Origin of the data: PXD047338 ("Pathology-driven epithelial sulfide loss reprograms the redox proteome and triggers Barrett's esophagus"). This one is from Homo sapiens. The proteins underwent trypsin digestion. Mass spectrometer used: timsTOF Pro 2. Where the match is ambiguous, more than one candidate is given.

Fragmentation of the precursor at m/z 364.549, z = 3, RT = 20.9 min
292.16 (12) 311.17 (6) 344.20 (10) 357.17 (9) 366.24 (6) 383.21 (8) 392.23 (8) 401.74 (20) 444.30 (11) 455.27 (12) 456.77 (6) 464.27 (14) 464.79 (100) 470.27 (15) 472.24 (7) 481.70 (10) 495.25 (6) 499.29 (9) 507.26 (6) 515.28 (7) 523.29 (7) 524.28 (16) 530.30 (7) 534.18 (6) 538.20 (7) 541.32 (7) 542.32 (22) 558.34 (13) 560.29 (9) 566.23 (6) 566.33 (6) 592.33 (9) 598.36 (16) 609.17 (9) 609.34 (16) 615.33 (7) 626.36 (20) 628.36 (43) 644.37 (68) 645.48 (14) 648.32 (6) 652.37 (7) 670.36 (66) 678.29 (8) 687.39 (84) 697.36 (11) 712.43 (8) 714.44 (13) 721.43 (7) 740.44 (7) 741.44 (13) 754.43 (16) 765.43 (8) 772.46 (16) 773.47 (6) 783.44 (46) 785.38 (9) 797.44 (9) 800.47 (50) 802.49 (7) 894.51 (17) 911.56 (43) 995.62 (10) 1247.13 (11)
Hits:
#1 YKIENIRR (99%)
PTMs: none | Elemental formula: C48H82N16O13 | Monoisotopic mass: 1090.6247 Da | Taxon: Homo sapiens | Order not shown by the fragments: I6-R8
Annotation: 292.16 b(2), 344.20 y(5)(2+), 357.17 internal-IEN, 444.30 y(3), 464.79 y(7)(2+), 541.32 y(4)-NH3, 558.34 y(4), 670.36 y(5)-NH3, 687.39 y(5), 783.44 y(6)-NH3, 800.47 y(6)